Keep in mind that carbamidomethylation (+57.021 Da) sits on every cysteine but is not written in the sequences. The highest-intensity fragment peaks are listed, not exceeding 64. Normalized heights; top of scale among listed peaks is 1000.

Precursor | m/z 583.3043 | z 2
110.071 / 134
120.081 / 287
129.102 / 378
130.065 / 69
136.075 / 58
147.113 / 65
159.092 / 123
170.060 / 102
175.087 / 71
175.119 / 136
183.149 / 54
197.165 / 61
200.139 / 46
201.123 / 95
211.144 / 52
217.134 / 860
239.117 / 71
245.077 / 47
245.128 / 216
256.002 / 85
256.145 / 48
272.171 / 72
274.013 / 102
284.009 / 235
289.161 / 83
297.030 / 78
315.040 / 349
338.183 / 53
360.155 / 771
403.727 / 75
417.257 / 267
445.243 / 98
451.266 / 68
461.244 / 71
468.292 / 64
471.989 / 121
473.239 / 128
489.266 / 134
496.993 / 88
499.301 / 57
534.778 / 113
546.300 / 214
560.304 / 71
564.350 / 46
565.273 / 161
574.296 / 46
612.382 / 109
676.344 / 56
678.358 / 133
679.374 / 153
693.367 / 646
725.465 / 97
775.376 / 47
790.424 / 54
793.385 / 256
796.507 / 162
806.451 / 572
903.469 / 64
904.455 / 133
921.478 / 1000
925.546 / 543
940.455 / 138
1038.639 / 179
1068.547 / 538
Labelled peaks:
imm. F: 120.081
y1-H2O: 129.102
y1: 147.113
a2: 217.134
b2: 245.128
y5-H2O²⁺: 338.183
b3: 360.155
y6²⁺: 403.727
y3: 417.257
a4: 445.243
y7²⁺: 461.244
b4: 473.239
y8²⁺: 534.778
y4: 546.300
precursor-H2O²⁺: 574.296
y5-NH3: 676.344
y5: 693.367
y6: 806.451
y7-H2O: 903.469
y7-NH3: 904.455
y7: 921.478
y8: 1068.547
Peptide: PFDLFENRK (firm)
Formula: C54H80N14O15; Explained intensity: 58%; Bond coverage: 7 of 8; From protein: Heat shock protein HSP 90-alpha (HSP90AA1, P07900); Residues: 348-356; Measured neutral mass: 1164.594 Da

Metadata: The biological material was derived from Homo sapiens. Fragment ions were generated by HCD.